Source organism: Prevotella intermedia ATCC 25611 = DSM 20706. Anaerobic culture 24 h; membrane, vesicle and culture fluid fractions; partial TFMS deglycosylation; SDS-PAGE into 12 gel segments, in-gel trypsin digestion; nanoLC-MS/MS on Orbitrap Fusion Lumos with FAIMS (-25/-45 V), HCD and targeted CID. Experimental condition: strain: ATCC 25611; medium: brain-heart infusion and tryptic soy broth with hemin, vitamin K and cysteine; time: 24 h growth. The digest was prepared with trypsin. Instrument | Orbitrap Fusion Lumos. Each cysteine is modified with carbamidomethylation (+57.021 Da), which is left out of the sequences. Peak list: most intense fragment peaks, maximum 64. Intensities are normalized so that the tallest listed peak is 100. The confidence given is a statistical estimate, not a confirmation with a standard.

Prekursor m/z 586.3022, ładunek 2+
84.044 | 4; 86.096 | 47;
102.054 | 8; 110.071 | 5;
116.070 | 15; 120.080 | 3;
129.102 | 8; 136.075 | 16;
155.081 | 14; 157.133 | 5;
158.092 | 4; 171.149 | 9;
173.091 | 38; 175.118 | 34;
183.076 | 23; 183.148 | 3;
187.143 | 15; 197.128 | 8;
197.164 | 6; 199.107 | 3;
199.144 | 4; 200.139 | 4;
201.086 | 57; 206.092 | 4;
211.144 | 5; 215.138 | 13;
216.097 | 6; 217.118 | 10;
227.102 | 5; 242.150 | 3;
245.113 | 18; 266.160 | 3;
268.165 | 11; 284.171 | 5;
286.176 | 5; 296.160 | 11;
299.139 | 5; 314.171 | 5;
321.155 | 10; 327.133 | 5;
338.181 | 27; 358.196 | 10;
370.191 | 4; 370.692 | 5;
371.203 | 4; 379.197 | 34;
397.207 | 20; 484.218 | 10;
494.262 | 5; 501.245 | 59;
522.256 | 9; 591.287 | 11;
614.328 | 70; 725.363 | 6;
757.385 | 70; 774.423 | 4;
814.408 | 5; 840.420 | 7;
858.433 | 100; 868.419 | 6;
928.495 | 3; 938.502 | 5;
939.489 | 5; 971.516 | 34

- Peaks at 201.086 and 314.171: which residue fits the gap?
  The gap equals 113.085 and corresponds to leucine or isoleucine (L/I), which has a residue mass of 113.084.

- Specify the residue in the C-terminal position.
  R = arginine.

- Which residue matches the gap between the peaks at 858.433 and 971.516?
  The gap amounts to 113.083; the matching residue is leucine or isoleucine (L/I) at residue mass 113.084.

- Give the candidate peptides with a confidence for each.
  EALTE(+14.02)LYYR, 90%

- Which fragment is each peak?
  175.118 (y1), 338.181 (y2), 501.245 (y3), 614.328 (y4), 757.385 (y5), 379.197 (y5++), 858.433 (y6), 971.516 (y7), 201.086 (b2), 314.171 (b3), 158.092 (y1-NH3), 321.155 (y2-NH3), 484.218 (y3-NH3), 370.191 (y5-H2O++), 840.420 (y6-H2O), 183.076 (b2-H2O), 296.160 (b3-H2O), 397.207 (b4-H2O), 102.054 (a1), 173.091 (a2), 286.176 (a3), 187.143 (LT-CO internal), 197.128 (LT-H2O internal), 215.138 (LT internal), 217.118 (TE(+14.02)-CO internal), 227.102 (TE(+14.02)-H2O internal), 245.113 (TE(+14.02) internal), 299.139 (YY-CO internal), 327.133 (YY internal), 358.196 (LTE(+14.02) internal), 84.044 (Imm-E-H2O), 86.096 (Imm-L/I), 136.075 (Imm-Y)

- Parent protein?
  Lipoprotein (CLI71_01765, A0A2A6EI64), residues 319 to 327; the same sequence is also encoded elsewhere (other genes: 11).

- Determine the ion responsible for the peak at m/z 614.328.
  For m/z 614.328, the assignment is y4: the last 4 residues (LYYR), charge 1+.